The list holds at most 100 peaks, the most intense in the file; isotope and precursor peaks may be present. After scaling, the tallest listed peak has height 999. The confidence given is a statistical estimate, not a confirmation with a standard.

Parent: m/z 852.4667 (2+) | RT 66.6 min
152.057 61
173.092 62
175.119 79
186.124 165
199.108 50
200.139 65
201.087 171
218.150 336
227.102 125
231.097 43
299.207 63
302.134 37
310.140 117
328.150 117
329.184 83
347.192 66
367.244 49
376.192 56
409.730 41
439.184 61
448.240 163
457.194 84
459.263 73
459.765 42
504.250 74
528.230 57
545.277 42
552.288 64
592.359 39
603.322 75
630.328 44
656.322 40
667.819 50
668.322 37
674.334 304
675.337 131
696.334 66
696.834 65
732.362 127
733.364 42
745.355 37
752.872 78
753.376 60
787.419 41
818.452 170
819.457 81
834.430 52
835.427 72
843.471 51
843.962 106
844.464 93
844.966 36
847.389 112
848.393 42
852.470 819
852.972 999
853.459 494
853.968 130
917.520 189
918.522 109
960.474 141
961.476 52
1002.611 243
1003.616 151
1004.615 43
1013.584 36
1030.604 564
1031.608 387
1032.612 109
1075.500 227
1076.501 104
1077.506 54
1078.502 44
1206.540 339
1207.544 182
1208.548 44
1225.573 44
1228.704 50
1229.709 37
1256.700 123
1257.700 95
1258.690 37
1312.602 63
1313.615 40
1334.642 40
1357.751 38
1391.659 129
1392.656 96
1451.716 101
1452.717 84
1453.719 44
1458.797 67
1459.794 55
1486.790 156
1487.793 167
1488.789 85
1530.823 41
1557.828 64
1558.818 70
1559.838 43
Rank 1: RPLPAGPEVLPETEAK
ID confidence: very high
Monoisotopic mass: 1702.9254 Da; Mass error: -3.8 ppm; Share of listed intensity explained: 60%; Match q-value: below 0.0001; Protein's organism: Ruegeria pomeroyi; Neutral mass: 1702.919 Da; Order taken from the database: R1-L3, P4-G6, P7-E8, P11-E12
Peak annotations: 852.972 = precursor^2+i; 852.470 = precursor^2; 1030.604 = b10; 1031.608 = b10+i; 218.150 = y2; 674.334 = y6; 1002.611 = a10; 917.520 = b9; 818.452 = b8; 1487.793 = b14+i; 448.240 = y4; 1486.790 = b14; 1003.616 = a10+i; 675.337 = y6+i; 1256.700 = b12; 310.140 = int(PET-H2O); 328.150 = int(PET); 1032.612 = b10+2i; 918.522 = b9+i; 843.962 = precursor-NH3^2; 1257.700 = b12+i; 844.464 = precursor-NH3^2+i; 1488.789 = b14+2i; 457.194 = int(PETE); 329.184 = y3-H2O; 819.457 = b8+i; 459.263 = b9^2; 1558.818 = b15+i; 1458.797 = a14; 347.192 = y3; 200.139 = y2-H2O; 1557.828 = b15; 528.230 = int(PETEA); 1459.794 = a14+i; 843.471 = precursor-H2O^2; 1228.704 = a12; 367.244 = b3; 1004.615 = a10+2i; 459.765 = b9^2+i; 409.730 = b8^2; 787.419 = y7; 656.322 = y6-H2O; 592.359 = b6; 1357.751 = b13; 302.134 = int(TEA); 1229.709 = a12+i; 844.966 = precursor-NH3^2+2i; 1013.584 = b10-NH3
Probably mixed in: AEIGKMDLDEVQSNR, charge 2, m/z 852.91; its peaks: 175.119 = y1; 201.087 = b2; 376.192 = y3; 504.250 = y4; 603.322 = y5; 630.328 = b6; 732.362 = y6; 745.355 = b7; 847.389 = y7; 960.474 = y8; 1075.500 = y9; 1206.540 = y10; 1334.642 = y11; 1391.659 = y12

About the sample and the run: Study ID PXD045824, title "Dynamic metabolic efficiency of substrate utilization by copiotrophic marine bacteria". Species listed for the study: Alteromonas macleodii and Ruegeria pomeroyi DSS-3. Experimental condition: strain: DSS-3; material: cells; medium: glucose + acetate. Proteolysis: trypsin. Instrument: Orbitrap Fusion.